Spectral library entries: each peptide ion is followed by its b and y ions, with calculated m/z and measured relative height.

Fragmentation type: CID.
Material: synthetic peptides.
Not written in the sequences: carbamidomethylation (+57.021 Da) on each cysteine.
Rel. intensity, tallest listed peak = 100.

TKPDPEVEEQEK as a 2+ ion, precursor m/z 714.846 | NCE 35
mass=230.150, height=9 (b2)
mass=442.230, height=15 (b4)
mass=494.235, height=9 (y8(2+))
mass=533.257, height=2 (y4)
mass=600.275, height=34 (y10(2+))
mass=662.299, height=2 (y5)
mass=664.322, height=3 (y11(2+))
mass=761.368, height=3 (y6)
mass=767.393, height=1 (b7)
mass=896.436, height=2 (b8)
mass=987.463, height=55 (y8)
mass=1025.479, height=2 (b9)
mass=1102.490, height=3 (y9)
mass=1199.543, height=100 (y10)
mass=1282.580, height=2 (b11)

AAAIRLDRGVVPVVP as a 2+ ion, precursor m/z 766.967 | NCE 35
mass=411.260, height=3 (y4)
mass=434.262, height=1 (b8(2+))
mass=462.772, height=2 (b9(2+))
mass=483.304, height=2 (b5)
mass=512.307, height=6 (b10(2+))
mass=561.841, height=10 (b11(2+))
mass=596.388, height=1 (b6)
mass=603.870, height=1 (y11(2+))
mass=610.367, height=5 (b12(2+))
mass=659.901, height=44 (b13(2+))
mass=695.930, height=47 (y13(2+))
mass=709.436, height=100 (b14(2+))
mass=711.415, height=32 (b7)
mass=731.449, height=3 (y14(2+))
mass=822.520, height=24 (y8)
mass=867.516, height=3 (b8)
mass=937.547, height=1 (y9)
mass=1023.606, height=2 (b10)
mass=1050.631, height=3 (y10)
mass=1122.674, height=4 (b11)

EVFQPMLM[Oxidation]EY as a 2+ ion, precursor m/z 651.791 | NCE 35
mass=229.118, height=5 (b2)
mass=311.124, height=65 (y2)
mass=376.187, height=7 (b3)
mass=458.159, height=40 (y3)
mass=504.245, height=58 (b4)
mass=571.243, height=19 (y4)
mass=601.298, height=4 (b5)
mass=702.284, height=2 (y5)
mass=732.339, height=19 (b6)
mass=799.336, height=100 (y6)
mass=845.423, height=38 (b7)
mass=927.395, height=8 (y7)
mass=992.458, height=87 (b8)
mass=1121.501, height=78 (b9)

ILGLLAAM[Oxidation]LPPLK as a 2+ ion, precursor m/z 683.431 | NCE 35
mass=227.175, height=1 (b2)
mass=284.197, height=4 (b3)
mass=357.250, height=3 (y3)
mass=397.281, height=6 (b4)
mass=454.302, height=100 (y4)
mass=510.365, height=7 (b5)
mass=567.386, height=5 (y5)
mass=570.346, height=2 (y11(2+))
mass=581.402, height=6 (b6)
mass=652.439, height=4 (b7)
mass=714.422, height=5 (y6)
mass=785.459, height=14 (y7)
mass=799.475, height=11 (b8)
mass=856.496, height=19 (y8)
mass=912.559, height=83 (b9)
mass=969.580, height=13 (y9)
mass=1009.611, height=2 (b10)
mass=1139.686, height=5 (y11)
mass=1219.748, height=23 (b12)

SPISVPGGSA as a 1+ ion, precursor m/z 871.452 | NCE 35
mass=298.176, height=2 (b3)
mass=385.208, height=1 (b4)
mass=388.183, height=100 (y5)
mass=484.277, height=11 (b5)
mass=487.251, height=5 (y6)
mass=574.283, height=5 (y7)
mass=638.351, height=2 (b7)
mass=687.367, height=1 (y8)
mass=695.372, height=4 (b8)
mass=782.404, height=11 (b9)

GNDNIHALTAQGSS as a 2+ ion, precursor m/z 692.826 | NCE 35
mass=250.103, height=3 (y3)
mass=378.162, height=21 (y4)
mass=401.142, height=6 (b4)
mass=418.206, height=3 (b8(2+))
mass=436.217, height=2 (y9(2+))
mass=449.199, height=23 (y5)
mass=468.730, height=3 (b9(2+))
mass=492.759, height=3 (y10(2+))
mass=504.249, height=4 (b10(2+))
mass=514.226, height=12 (b5)
mass=550.247, height=35 (y6)
mass=568.278, height=35 (b11(2+))
mass=596.789, height=36 (b12(2+))
mass=607.294, height=13 (y12(2+))
mass=640.305, height=100 (b13(2+))
mass=651.284, height=20 (b6)
mass=663.331, height=18 (y7)
mass=664.315, height=17 (y13(2+))
mass=722.322, height=9 (b7)
mass=734.368, height=17 (y8)
mass=835.406, height=65 (b8)
mass=871.427, height=14 (y9)
mass=936.453, height=43 (b9)
mass=984.511, height=4 (y10)
mass=1007.490, height=48 (b10)
mass=1098.554, height=5 (y11)
mass=1135.549, height=40 (b11)
mass=1192.571, height=10 (b12)
mass=1213.581, height=3 (y12)

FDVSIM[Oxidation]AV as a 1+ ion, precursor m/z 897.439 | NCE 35
mass=263.103, height=2 (b2)
mass=336.159, height=35 (y3)
mass=362.171, height=4 (b3)
mass=449.243, height=14 (y4)
mass=536.275, height=18 (y5)
mass=562.287, height=28 (b5)
mass=635.343, height=21 (y6)
mass=709.323, height=52 (b6)
mass=750.370, height=2 (y7)
mass=780.360, height=100 (b7)